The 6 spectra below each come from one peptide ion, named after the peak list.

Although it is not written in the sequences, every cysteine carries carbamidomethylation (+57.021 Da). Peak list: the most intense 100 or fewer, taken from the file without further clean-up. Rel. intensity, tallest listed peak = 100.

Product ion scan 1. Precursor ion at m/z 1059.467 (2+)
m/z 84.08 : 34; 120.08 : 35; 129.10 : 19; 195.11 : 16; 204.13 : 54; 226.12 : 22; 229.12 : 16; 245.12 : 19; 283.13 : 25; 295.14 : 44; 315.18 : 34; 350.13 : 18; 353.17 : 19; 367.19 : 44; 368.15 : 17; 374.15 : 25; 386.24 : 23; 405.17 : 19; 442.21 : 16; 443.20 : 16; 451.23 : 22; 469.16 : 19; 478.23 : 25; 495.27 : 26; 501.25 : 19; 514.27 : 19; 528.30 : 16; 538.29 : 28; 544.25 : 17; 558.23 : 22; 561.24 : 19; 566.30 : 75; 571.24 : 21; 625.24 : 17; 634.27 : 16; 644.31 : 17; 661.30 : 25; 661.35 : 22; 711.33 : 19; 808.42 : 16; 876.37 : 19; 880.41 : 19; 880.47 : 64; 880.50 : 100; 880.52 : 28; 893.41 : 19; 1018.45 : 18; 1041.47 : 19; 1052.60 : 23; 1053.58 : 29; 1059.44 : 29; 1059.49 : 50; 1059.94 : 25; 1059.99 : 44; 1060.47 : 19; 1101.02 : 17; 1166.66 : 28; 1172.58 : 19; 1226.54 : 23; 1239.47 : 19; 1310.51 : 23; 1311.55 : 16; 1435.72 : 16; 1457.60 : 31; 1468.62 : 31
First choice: KYGETANECGEAFFFYGK (confidence 90%)
Peak annotations: y3 at 367.19; b4 at 478.23; y4 at 514.27; y5-17 at 644.31; y5 at 661.35; y6 at 808.42; b15(2+) at 876.37; b8 at 893.41; b11 at 1239.47; b12 at 1310.51; b13 at 1457.60; y12 at 1468.62

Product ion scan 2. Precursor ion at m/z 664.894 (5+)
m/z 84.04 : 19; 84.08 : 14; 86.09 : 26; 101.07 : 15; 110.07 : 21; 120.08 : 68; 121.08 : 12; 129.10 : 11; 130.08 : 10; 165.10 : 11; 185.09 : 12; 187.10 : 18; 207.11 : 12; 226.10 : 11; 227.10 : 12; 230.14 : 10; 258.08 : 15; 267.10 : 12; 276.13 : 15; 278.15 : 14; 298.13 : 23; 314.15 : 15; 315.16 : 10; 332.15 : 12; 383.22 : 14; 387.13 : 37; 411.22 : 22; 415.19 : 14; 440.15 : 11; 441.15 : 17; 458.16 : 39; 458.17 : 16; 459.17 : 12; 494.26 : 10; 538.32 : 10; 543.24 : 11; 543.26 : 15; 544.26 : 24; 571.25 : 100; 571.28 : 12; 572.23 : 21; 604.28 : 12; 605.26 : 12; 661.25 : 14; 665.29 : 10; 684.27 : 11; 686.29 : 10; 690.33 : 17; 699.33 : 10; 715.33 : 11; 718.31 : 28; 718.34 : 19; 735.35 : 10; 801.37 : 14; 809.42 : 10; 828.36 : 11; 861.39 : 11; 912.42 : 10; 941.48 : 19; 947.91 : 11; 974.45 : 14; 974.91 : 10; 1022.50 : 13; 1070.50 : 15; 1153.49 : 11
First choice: CPEALFQPCFLGM[Oxidation]ESCGIHETTFNSIMK (confidence 85%) / none of these (confidence 15%)
Peak annotations: imm F at 120.08; imm F 13C at 121.08; y1-18 at 129.10; b2 at 258.08; y2 at 278.15; internal NSI at 315.16; b3 at 387.13; b4-18 at 440.15; b4 at 458.17; b5 at 571.25; y10(2+) at 604.28; b6 at 718.31; b7-18 at 828.36; y8 at 941.48; y9 at 1070.50

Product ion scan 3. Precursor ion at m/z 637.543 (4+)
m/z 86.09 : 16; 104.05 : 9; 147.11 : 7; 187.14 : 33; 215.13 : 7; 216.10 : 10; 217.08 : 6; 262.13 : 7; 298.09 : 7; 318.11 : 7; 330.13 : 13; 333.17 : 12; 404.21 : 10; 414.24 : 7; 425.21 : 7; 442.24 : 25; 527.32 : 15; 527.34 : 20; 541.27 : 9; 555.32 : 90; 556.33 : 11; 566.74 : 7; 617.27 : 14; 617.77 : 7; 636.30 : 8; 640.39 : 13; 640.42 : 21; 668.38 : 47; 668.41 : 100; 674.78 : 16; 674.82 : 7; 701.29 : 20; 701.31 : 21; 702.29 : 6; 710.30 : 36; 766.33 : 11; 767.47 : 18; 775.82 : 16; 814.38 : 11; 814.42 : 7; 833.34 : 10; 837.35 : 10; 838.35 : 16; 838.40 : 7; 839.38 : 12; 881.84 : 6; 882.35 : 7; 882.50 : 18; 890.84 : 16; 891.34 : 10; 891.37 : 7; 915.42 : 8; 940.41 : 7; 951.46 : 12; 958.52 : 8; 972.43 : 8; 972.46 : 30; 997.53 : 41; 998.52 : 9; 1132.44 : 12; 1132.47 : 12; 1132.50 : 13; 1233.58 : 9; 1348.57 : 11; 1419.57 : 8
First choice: DRVAILVDDMADTCGTICHAADK (confidence 99%)
Peak annotations: internal DT at 217.08; y5-18(2+) at 262.13; internal CH at 298.09; internal DMA at 318.11; internal VDD at 330.13; y3 at 333.17; y4 at 404.21; a4 at 414.24; b4-17 at 425.21; b4 at 442.24; y5 at 541.27; b5 at 555.32; y10(2+) at 566.74; y11(2+) at 617.27; y11(2+) 13C at 617.77; a6 at 640.42; b6 at 668.41; y12(2+) at 674.78; y13-18(2+) at 701.29; y6 at 701.31; y13(2+) at 710.30; b7 at 767.47; y14(2+) at 775.82; y7 at 814.38; y15(2+) at 833.34; y16-18(2+) at 881.84; y16-17(2+) at 882.35; b8 at 882.50; y16(2+) at 890.84; y16(2+) 13C at 891.34; y8 at 915.42; y9 at 972.46; b9 at 997.53; y10 at 1132.50; y12 at 1348.57; y13 at 1419.57

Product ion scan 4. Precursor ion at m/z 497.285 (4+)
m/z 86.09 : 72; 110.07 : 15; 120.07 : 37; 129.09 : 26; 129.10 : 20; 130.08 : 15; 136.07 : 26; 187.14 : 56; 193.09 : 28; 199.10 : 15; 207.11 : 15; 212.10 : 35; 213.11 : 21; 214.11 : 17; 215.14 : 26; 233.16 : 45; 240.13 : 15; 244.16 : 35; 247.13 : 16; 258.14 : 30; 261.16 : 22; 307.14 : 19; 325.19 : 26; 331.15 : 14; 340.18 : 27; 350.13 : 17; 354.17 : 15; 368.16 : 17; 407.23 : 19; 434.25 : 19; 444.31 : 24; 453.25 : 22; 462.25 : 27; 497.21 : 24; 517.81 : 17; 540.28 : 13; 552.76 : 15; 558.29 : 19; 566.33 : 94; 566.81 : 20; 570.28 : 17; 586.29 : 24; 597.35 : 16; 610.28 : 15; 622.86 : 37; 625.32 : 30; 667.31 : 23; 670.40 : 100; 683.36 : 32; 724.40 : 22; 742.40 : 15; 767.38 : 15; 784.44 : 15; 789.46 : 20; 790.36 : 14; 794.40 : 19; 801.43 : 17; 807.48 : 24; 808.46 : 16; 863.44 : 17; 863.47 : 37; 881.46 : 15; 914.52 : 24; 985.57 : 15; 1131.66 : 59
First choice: GVTIASGGVLPNIHPELLAK (confidence 90%)
Peak annotations: a2 at 129.10; b3-18 at 240.13; internal LPN at 325.19; y4 at 444.31; internal PNIH at 462.25; y9(2+) at 517.81; y10(2+) at 566.33; y11(2+) at 622.86; b8-18 at 625.32; y6 at 670.40; b9-18 at 724.40; b9 at 742.40; y7-18 at 789.46; y7 at 807.48; y16(2+) at 808.46; y10 at 1131.66

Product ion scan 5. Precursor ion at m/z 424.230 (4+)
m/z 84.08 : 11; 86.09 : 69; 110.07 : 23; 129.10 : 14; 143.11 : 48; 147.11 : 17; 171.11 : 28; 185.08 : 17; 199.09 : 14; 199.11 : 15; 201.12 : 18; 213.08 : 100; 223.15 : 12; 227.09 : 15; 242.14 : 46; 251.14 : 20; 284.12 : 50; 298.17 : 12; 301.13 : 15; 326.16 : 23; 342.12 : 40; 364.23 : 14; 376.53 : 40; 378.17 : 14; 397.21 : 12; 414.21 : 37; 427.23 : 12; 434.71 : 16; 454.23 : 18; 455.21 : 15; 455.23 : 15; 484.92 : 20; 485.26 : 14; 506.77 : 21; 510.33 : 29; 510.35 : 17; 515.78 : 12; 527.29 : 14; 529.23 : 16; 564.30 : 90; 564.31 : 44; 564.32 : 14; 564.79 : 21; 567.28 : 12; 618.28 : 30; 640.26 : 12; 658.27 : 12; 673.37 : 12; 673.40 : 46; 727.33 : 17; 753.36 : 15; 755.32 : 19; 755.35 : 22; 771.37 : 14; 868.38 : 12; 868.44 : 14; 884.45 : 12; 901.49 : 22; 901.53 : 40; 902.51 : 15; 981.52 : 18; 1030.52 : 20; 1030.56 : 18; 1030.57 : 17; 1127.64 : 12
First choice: GLAPDLPEDLYHLIK (confidence 90%)
Peak annotations: y9(3+) at 376.53; b5 at 454.23; y8-18(2+) at 506.77; y8(2+) at 515.78; y9(2+) at 564.31; y5 at 673.40; y7 at 901.53; y8 at 1030.56

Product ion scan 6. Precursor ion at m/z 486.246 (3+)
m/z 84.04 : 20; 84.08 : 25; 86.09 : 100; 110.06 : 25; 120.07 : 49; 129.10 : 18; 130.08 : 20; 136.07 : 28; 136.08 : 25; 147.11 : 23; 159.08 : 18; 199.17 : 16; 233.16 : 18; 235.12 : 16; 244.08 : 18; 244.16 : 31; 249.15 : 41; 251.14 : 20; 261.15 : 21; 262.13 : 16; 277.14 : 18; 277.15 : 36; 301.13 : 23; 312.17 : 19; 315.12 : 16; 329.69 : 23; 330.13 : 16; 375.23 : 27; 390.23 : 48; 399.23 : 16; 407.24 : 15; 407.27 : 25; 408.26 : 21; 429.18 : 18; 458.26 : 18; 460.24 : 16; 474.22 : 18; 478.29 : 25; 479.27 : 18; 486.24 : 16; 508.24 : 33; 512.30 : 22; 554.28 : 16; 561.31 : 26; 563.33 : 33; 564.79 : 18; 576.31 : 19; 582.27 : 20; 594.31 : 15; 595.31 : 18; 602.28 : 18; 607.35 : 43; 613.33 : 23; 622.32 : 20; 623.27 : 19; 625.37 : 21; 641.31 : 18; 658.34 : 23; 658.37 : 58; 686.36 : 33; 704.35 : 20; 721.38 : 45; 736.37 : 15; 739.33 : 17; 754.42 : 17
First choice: YLLADCNEAFIK (confidence 90%)
Peak annotations: imm Y at 136.08; b2 at 277.15; b3 at 390.23; y3 at 407.27; y4 at 478.29; precursor(3+) at 486.24; b5 at 576.31; y10-17(2+) at 582.27; y5 at 607.35; y6-17 at 704.35; y6 at 721.38

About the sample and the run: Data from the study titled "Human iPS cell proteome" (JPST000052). Taxonomy: Homo sapiens. Proteome profiling of a human induced pluripotent stem cell line by one-shot nano LC-MS/MS using meter-scale monolithic silica capillary columns. The study assesses the depth and speed of single-run proteome analysis rather than comparing biological conditions. Experimental condition: strain: 201B7 (induced pluripotent stem cell line); material: cells. Peptides were generated by digestion with trypsin. Run on TripleTOF 5600.